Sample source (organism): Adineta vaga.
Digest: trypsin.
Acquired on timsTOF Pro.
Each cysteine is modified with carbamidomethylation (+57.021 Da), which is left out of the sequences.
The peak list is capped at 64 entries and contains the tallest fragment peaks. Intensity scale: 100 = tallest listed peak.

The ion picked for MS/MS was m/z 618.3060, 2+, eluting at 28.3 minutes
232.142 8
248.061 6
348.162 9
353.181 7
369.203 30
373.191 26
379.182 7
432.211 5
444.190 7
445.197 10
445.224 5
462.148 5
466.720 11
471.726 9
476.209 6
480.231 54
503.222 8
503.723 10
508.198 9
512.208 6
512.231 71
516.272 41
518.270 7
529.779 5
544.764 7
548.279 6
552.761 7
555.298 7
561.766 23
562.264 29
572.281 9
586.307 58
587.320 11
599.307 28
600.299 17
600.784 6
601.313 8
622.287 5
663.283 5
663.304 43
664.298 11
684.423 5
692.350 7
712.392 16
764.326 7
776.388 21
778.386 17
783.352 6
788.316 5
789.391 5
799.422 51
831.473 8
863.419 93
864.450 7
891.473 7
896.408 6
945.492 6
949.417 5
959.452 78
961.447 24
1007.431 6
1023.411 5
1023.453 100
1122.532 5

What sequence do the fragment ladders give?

Given a precursor m/z of 618.3060 and a charge of 2+, the neutral mass equals 1234.597 Da.

y series read C-terminus first; origin at water plus a proton (19.018):
y2 232.142: +213.124 = a gap consistent with G + R, or N + V
y3 369.203: +137.061 = H
y4 516.272: +147.069 = F
y5 663.304: +147.032 = M(+15.99)
y6 776.388: +113.084 = L/I
y7 863.419: +87.031 = S
y8 1023.453: +160.034 = C(+57.02)
y9 1122.532: +99.079 = V
Mass difference, last y ion to MH+: 113.07 = L/I

Partial sequence: LVCSLM[Oxidation]FH{213.124}. L is written for L/I.

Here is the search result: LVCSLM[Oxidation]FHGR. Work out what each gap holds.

213.124: GR, 213.123 by calculation
Total: 1234.595 Da calculated, 1234.597 Da from the precursor.

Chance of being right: 0.99
Assigned peaks: y8 = 1023.453 | y7 = 863.419 | y8-64 = 959.452 | y8^2 = 512.231 | precursor-64^2 = 586.307 | y8-64^2 = 480.231 | y7-64 = 799.422 | y5 = 663.304 | y4 = 516.272 | y3 = 369.203 | y9^2+i = 562.264 | y5-64 = 599.307 | b3 = 373.191 | y9^2 = 561.766 | y6 = 776.388 | y6-64 = 712.392 | y8-17^2 = 503.723 | internal SLM[Oxidation] = 348.162 | y8-18^2 = 503.222 | y2 = 232.142 | b5-18 = 555.298 | y9-18^2 = 552.761 | y9 = 1122.532 | y7^2 = 432.211